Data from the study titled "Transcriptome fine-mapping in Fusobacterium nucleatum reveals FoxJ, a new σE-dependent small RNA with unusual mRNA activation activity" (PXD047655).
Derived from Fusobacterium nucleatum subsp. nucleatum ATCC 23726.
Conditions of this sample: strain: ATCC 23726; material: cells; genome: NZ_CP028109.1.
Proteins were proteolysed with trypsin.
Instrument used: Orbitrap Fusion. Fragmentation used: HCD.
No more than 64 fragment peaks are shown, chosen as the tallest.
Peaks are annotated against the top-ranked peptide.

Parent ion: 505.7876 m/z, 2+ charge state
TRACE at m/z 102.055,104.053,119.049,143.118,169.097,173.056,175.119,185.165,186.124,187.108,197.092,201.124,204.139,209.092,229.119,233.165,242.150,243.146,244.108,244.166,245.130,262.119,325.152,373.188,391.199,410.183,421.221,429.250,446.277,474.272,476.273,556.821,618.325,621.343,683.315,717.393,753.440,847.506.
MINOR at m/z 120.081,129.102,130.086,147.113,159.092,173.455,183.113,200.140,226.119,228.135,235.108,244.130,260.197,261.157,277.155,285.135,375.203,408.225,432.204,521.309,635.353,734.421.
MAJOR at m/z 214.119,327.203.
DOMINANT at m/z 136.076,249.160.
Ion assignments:
| m/z | ion |
|---|---|
| 120.081 | imm(F) |
| 129.102 | y1-H2O |
| 130.086 | y1-NH3 |
| 136.076 | imm(Y) |
| 147.113 | y1 |
| 186.124 | int(VN-CO) |
| 200.140 | int(NL-CO) |
| 214.119 | int(VN) |
| 228.135 | int(NL) |
| 243.146 | y2-H2O |
| 244.130 | y2-NH3 |
| 249.160 | a2 |
| 261.157 | y2 |
| 262.119 | int(FN) |
| 277.155 | b2 |
| 327.203 | int(IVN) |
| 375.203 | int(NLF) |
| 391.199 | y3-NH3 |
| 408.225 | y3 |
| 474.272 | int(VNLF) |
| 521.309 | y4 |
| 618.325 | y5-NH3 |
| 635.353 | y5 |
| 717.393 | y6-NH3 |
| 734.421 | y6 |
| 847.506 | y7 |
Candidate peptides:
1. YIVNLFNK: 99%
Theoretical neutral mass: 1009.5597 Da
Precursor mass error: +1.0 ppm
Bond coverage: 7 of 7
From protein: Capsule polysaccharide biosynthesis protein (HMPREF0397_1949, D5RFG4)
Location: 75-82
Order not shown by the fragments: none